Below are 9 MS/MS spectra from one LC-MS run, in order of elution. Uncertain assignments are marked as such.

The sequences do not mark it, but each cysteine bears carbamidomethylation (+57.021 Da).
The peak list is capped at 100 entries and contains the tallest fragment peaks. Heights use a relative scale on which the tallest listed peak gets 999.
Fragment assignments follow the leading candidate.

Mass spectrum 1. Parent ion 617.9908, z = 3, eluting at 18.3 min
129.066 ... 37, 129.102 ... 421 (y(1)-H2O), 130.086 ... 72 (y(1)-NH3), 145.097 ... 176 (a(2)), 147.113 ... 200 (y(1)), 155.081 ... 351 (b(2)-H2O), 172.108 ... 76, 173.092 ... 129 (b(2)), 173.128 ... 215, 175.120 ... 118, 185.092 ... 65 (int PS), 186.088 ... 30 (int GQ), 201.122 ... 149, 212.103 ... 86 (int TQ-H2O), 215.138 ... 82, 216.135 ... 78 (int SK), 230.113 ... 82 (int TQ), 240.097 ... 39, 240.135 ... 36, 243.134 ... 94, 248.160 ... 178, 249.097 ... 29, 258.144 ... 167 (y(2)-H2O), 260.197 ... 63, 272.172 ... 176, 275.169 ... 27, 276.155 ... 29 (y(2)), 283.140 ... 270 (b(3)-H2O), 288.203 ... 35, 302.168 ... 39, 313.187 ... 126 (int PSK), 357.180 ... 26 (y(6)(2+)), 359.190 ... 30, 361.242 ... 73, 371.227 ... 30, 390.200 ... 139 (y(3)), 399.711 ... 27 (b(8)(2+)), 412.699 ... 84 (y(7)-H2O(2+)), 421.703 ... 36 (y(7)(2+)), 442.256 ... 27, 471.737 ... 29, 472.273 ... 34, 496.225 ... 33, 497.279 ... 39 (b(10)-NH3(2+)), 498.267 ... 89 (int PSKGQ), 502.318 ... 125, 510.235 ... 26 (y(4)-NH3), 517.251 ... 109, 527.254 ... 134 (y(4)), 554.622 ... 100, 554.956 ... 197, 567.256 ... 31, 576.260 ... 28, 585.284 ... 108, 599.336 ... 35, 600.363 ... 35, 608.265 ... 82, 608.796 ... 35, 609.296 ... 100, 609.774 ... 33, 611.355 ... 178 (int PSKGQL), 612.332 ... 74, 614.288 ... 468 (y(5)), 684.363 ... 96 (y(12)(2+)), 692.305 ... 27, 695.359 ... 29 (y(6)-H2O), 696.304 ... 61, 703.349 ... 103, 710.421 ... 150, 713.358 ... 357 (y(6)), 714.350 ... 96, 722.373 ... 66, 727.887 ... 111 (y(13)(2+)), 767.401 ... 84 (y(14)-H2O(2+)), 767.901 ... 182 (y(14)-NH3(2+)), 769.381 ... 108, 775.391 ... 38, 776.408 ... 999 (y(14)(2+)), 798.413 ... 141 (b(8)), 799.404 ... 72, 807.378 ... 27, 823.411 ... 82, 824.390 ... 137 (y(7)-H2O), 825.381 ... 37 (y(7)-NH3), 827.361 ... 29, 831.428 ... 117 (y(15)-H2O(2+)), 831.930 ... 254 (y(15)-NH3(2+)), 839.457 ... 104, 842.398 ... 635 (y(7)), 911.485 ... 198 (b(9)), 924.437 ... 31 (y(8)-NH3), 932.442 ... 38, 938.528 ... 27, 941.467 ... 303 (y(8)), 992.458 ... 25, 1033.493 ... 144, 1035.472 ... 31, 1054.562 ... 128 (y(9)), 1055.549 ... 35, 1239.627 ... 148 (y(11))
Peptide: ATQPSKGQLVEVSHNEK (very high, 99%)
Modifications: none
Explained intensity: 65%
Bonds covered: 14 of 16
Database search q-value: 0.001
Measured neutral mass: 1850.951 Da
Cleavage: one end was not made by the enzyme

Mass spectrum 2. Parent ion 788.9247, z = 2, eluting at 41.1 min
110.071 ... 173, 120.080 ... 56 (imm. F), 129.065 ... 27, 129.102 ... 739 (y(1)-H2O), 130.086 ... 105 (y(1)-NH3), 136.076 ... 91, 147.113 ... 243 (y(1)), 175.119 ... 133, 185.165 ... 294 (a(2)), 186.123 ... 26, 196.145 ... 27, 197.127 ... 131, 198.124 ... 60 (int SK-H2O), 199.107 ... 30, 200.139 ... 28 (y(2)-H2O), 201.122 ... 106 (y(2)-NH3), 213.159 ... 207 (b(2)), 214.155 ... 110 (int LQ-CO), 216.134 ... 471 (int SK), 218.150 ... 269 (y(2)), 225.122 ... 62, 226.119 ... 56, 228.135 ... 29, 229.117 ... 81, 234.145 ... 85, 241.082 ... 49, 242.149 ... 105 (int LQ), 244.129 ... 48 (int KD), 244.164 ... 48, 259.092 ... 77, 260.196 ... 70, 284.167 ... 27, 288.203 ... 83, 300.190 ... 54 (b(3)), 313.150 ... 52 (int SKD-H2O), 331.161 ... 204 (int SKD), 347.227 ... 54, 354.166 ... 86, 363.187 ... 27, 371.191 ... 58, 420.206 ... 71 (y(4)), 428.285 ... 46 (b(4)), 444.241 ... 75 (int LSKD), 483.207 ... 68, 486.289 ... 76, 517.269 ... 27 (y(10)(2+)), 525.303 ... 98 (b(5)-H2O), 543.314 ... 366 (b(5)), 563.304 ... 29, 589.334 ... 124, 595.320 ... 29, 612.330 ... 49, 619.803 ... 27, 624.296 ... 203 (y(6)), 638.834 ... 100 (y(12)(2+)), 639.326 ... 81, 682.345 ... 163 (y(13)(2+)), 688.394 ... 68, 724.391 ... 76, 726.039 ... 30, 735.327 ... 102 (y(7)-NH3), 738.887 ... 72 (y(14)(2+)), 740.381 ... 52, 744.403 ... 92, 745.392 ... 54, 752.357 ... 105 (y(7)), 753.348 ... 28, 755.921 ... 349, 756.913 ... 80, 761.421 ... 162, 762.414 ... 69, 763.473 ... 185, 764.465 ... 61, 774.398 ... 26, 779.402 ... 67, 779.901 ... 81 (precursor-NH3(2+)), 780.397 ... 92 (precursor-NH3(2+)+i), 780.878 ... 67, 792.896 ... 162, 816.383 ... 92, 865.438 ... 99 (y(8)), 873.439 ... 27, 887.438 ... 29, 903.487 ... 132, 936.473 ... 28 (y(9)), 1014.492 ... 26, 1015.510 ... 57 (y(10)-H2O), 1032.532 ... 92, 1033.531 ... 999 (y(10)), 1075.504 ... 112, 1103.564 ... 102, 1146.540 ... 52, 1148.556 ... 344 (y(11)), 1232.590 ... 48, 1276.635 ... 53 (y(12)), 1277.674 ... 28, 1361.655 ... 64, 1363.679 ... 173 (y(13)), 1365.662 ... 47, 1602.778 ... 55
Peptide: VLSKDPALQGFSDAK picked at isotope +1 (very high, 99%)
Modifications: none
Explained intensity: 59%
Bonds covered: 12 of 14
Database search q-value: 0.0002
Source protein: 28S ribosomal protein S22, mitochondrial (A0A7M7R175)
Position in protein: 113-127
Measured neutral mass: 1575.835 Da (M+1 peak)

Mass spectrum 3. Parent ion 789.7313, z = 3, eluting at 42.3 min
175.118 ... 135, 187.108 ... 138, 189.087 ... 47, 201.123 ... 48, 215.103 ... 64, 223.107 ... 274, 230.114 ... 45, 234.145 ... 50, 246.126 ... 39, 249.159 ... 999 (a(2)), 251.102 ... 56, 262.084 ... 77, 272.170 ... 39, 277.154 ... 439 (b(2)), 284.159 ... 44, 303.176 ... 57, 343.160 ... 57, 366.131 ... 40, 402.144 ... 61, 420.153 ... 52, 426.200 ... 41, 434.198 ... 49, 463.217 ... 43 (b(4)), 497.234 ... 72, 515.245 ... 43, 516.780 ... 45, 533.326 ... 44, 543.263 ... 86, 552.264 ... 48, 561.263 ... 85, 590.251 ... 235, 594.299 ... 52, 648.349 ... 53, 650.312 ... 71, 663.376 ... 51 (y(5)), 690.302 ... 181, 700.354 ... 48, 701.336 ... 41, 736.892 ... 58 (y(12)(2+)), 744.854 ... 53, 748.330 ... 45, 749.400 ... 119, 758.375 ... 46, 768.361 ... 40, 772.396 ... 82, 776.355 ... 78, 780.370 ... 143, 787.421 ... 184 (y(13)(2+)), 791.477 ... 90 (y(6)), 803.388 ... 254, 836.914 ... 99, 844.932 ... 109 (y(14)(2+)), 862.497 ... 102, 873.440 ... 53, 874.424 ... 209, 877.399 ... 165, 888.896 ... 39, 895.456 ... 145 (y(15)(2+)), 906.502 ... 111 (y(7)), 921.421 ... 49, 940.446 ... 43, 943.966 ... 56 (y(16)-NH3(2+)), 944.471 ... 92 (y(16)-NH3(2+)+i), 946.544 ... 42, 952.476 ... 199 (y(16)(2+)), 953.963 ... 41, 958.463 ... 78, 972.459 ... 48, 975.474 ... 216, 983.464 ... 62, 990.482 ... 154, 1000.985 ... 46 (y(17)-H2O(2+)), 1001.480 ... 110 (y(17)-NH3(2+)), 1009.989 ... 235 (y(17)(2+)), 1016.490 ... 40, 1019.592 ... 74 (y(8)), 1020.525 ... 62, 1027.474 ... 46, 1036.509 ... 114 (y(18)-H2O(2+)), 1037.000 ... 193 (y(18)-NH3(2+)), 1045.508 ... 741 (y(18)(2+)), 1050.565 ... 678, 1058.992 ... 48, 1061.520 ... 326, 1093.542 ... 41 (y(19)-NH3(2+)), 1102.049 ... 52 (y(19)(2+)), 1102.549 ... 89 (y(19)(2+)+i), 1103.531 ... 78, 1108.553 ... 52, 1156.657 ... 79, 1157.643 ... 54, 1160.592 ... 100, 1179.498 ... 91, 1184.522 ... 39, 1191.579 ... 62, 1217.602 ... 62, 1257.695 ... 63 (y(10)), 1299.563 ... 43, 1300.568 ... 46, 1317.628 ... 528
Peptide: YLADNTDTSQTHIDKFQQLK picked at isotope +1 (very high, 99%)
Modifications: none
Explained intensity: 38%
Bonds covered: 13 of 19
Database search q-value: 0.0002
Measured neutral mass: 2366.172 Da (M+1 peak)

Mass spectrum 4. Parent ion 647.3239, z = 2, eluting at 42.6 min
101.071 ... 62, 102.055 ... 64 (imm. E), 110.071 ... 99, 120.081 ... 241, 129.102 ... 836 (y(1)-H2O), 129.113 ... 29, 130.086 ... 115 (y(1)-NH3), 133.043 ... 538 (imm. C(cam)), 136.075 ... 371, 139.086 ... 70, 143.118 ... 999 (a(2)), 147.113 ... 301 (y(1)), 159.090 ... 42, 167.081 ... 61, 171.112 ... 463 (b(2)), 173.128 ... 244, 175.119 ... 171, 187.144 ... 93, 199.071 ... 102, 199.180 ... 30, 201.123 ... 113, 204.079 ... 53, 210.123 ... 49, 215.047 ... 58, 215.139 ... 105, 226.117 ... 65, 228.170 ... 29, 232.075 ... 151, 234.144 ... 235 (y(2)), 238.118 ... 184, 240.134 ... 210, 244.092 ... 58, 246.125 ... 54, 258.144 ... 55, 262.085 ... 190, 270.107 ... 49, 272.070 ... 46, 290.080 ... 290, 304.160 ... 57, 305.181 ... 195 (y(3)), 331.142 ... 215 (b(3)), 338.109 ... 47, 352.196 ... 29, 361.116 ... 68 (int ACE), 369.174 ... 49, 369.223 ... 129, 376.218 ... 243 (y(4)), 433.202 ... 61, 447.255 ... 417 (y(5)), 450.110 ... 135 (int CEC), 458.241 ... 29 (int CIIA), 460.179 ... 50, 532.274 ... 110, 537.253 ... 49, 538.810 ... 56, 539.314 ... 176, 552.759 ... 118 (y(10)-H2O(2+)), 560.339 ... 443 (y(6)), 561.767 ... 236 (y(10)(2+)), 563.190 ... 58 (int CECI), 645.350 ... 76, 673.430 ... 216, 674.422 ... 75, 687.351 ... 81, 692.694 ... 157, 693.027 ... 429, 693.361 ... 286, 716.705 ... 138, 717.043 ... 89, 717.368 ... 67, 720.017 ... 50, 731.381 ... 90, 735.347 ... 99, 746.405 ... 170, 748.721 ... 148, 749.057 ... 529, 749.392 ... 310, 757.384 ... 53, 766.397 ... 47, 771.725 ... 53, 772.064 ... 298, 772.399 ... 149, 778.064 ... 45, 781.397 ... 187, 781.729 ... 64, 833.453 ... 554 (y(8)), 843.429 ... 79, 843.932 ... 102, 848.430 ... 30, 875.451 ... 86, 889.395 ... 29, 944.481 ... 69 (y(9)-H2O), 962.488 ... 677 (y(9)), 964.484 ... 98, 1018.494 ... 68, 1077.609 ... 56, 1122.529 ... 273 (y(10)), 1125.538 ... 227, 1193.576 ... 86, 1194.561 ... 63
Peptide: VACECIIAAASK picked at isotope +1 (very high, 99%)
Modifications: only the fixed ones
Explained intensity: 45%
Bonds covered: 9 of 11
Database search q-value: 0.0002
Source protein: UNC-45/Cro1/She4 central domain-containing protein (A0A7M7G5Z9)
Position in protein: 442-453
Measured neutral mass: 1292.633 Da (M+1 peak)

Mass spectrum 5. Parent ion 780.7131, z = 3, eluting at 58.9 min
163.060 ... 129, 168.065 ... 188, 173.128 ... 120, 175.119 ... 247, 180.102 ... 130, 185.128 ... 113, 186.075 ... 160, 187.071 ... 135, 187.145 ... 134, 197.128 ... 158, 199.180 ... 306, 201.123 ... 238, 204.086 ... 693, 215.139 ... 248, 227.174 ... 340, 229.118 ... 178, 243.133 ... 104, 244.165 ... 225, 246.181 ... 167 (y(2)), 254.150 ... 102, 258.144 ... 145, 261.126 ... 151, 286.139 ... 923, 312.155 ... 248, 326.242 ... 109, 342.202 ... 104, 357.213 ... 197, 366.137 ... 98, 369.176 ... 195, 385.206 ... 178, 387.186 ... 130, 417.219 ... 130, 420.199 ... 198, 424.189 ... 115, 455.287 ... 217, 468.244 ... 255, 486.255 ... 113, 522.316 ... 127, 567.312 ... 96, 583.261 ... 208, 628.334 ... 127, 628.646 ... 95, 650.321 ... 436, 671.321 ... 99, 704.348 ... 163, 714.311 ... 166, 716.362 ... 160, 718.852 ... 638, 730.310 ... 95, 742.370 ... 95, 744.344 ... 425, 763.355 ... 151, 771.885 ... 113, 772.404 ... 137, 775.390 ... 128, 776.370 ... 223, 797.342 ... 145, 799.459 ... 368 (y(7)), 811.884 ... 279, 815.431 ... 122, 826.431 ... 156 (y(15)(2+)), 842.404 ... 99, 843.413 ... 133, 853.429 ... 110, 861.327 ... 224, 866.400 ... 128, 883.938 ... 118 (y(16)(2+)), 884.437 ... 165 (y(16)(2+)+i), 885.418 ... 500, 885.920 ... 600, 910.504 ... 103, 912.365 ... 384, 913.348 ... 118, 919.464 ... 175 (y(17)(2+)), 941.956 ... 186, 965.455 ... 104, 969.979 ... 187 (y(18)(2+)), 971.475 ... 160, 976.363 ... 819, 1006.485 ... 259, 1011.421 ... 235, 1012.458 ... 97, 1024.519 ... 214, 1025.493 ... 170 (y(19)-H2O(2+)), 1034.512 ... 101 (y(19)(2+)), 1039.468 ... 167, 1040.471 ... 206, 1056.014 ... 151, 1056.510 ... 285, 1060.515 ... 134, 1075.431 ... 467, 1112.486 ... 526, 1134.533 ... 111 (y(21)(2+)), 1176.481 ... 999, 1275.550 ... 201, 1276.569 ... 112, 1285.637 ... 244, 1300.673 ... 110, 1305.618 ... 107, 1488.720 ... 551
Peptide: AAEETADTLEGSEHVPVEIDVK picked at isotope +1 (moderate, 75%); alternatively YPGTGMRLGTSSGFHRGSTASGR (very low, 5%)
The evidence is split between these peptides.
Measured neutral mass: 2339.117 Da (M+1 peak)

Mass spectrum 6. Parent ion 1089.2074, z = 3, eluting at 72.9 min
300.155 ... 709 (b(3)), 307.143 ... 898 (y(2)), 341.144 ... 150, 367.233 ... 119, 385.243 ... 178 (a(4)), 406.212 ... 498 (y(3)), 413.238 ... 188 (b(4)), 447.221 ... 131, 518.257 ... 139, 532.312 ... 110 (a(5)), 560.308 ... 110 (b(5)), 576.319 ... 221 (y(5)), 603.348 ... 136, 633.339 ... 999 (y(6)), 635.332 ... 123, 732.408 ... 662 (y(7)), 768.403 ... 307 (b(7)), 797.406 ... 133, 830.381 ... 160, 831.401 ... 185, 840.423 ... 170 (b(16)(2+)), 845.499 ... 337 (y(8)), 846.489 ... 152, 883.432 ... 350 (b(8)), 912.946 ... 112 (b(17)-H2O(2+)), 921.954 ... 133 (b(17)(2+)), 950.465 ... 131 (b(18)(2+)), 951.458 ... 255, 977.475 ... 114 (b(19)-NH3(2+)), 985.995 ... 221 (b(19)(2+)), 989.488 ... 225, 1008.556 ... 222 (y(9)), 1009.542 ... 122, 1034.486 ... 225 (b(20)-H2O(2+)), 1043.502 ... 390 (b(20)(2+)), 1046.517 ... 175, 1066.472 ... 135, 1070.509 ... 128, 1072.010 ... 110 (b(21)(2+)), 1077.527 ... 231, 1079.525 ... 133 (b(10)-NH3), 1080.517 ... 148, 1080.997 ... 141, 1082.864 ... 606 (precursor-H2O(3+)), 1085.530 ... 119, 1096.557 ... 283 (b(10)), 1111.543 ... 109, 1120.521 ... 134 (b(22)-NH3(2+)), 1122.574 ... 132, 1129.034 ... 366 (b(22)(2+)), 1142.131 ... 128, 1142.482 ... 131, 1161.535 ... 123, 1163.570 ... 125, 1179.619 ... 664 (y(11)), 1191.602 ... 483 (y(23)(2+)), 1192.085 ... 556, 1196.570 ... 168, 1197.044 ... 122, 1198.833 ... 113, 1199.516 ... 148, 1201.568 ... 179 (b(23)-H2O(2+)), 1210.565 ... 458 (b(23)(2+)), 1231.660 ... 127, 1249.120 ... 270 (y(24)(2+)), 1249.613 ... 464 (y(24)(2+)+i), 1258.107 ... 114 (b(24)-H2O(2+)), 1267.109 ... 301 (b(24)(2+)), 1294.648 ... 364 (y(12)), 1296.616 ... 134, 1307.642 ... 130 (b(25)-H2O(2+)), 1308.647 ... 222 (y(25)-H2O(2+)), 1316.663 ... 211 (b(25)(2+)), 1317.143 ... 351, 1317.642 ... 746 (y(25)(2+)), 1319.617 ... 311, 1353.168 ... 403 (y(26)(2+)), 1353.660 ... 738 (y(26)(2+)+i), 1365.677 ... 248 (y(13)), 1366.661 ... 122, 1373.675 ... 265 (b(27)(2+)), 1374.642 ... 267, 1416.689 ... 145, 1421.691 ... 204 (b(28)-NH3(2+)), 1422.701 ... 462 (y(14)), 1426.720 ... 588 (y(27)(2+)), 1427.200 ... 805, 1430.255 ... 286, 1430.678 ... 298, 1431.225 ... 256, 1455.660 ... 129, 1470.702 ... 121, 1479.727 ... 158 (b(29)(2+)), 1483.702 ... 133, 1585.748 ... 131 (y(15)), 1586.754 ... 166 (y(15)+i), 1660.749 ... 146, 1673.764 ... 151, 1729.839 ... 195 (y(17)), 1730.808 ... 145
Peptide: EGLIFAHDGRPLTQGSYGADGNYIVGGIVCK picked at isotope +1 (very high, 99%)
Modifications: only the fixed ones
Explained intensity: 66%
Bonds covered: 22 of 30
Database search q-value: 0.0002
Measured neutral mass: 3264.600 Da (M+1 peak)

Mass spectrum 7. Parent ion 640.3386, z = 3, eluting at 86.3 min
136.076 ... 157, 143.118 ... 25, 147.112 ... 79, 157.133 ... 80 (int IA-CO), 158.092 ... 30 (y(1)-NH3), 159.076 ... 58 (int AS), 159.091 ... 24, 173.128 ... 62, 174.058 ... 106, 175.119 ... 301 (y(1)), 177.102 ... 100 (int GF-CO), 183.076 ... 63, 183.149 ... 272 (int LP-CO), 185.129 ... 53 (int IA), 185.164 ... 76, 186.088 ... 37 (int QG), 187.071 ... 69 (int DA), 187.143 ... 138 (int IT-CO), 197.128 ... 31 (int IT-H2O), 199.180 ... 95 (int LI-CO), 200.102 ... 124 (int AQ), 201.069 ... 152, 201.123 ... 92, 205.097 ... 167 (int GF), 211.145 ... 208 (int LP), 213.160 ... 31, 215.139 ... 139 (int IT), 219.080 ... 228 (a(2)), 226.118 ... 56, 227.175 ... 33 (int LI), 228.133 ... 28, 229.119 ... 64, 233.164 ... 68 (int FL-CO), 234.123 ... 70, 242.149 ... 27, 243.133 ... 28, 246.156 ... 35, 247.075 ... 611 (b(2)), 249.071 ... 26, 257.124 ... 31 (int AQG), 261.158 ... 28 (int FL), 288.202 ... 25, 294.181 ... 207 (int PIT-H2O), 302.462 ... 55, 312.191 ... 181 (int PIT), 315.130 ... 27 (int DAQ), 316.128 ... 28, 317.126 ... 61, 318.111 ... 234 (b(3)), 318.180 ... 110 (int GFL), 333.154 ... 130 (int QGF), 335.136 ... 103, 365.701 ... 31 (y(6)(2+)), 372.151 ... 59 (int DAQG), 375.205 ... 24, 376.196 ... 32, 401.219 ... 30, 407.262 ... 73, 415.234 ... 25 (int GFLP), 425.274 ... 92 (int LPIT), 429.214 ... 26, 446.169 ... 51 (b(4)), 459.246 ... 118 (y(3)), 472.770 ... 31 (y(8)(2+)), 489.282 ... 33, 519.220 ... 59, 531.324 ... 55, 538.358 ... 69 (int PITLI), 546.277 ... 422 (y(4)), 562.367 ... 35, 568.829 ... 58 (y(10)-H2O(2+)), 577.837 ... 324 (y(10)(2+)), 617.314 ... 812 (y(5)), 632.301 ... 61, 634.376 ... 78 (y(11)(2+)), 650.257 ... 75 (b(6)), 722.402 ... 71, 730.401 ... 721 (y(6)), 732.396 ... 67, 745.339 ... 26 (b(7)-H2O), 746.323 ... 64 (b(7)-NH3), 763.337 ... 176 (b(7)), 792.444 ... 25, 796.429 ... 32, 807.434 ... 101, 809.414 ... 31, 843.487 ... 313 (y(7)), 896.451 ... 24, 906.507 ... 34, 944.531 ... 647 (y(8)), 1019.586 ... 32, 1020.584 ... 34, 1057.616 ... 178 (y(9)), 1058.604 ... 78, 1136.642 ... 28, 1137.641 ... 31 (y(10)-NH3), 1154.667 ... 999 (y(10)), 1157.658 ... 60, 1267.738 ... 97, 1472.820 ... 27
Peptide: MDAQGFLPITLIASFHR picked at isotope +2 (very high, 99%)
Modifications: none
Explained intensity: 78%
Bonds covered: 13 of 16
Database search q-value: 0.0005
Measured neutral mass: 1917.994 Da (M+2 peak)

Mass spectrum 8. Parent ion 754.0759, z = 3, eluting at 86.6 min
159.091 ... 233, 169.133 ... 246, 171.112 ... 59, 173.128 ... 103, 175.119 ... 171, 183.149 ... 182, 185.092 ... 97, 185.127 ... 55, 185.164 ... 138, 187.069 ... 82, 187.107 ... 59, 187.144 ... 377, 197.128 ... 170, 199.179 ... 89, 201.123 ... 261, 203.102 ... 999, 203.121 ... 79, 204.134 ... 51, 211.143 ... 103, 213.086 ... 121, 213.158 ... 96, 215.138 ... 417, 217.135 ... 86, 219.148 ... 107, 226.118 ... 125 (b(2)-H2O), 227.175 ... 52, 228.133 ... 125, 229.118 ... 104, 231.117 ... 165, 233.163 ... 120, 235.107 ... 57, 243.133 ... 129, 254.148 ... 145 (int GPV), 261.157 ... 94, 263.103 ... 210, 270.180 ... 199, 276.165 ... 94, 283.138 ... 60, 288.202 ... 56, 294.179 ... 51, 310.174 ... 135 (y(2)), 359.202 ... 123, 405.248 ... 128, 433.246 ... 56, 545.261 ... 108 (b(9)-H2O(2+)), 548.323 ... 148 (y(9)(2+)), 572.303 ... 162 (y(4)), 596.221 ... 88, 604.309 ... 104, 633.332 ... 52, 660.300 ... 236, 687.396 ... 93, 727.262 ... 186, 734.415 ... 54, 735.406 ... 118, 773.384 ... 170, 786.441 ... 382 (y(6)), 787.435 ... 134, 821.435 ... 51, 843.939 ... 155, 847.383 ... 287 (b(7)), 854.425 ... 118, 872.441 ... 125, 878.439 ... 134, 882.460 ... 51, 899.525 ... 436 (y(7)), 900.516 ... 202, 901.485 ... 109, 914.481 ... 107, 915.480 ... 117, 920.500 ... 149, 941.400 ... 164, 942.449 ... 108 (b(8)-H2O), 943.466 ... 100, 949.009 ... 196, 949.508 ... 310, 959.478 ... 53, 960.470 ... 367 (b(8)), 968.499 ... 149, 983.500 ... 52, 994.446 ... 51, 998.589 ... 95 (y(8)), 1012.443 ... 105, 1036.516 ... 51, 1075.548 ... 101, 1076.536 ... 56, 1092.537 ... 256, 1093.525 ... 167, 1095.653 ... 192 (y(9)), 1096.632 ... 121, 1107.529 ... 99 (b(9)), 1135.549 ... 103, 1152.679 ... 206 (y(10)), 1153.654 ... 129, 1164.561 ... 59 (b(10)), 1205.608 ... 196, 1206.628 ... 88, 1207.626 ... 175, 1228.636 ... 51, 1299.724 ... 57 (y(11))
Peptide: DKIMTEEIFGPVLTIYVYK picked at isotope +1 (very high, 99%)
Modifications: none
Explained intensity: 21%
Bonds covered: 9 of 18
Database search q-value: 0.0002
Source protein: Multifunctional fusion protein (A0A7M7LJ07)
Position in protein: 445-463
Measured neutral mass: 2259.206 Da (M+1 peak)

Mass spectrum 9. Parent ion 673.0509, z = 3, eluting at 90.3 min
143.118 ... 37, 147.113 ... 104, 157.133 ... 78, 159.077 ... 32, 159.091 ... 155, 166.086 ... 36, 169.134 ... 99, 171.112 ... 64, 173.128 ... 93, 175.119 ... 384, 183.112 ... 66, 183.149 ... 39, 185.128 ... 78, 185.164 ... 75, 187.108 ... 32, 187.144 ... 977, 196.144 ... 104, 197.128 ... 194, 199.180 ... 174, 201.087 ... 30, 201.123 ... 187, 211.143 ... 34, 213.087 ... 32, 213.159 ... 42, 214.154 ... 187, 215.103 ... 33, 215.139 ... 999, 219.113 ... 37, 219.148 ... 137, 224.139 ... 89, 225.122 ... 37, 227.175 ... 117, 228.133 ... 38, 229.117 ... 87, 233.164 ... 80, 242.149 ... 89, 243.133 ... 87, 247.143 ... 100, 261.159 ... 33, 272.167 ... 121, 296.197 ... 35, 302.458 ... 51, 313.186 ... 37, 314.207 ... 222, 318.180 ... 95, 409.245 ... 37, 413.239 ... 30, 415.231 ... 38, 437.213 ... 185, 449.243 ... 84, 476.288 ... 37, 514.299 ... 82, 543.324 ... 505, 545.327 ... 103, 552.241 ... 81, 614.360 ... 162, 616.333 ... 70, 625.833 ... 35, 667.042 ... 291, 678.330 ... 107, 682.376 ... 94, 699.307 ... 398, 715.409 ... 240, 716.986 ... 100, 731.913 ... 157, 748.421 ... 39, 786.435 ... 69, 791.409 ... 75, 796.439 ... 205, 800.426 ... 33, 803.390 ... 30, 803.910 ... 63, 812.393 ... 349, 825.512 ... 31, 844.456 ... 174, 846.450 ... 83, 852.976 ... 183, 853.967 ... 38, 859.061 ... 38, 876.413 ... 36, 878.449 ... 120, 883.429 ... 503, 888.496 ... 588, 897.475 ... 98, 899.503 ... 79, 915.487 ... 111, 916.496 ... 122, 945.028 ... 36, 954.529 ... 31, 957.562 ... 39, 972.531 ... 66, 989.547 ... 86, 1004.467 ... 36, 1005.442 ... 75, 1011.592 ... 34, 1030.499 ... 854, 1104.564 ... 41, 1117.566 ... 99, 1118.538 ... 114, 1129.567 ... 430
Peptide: no confident match
Measured neutral mass: 2016.131 Da

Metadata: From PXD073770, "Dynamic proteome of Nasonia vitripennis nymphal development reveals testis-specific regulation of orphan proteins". The analysed material came from Nasonia vitripennis. Proteolytic enzyme: trypsin. MS used: Q Exactive HF.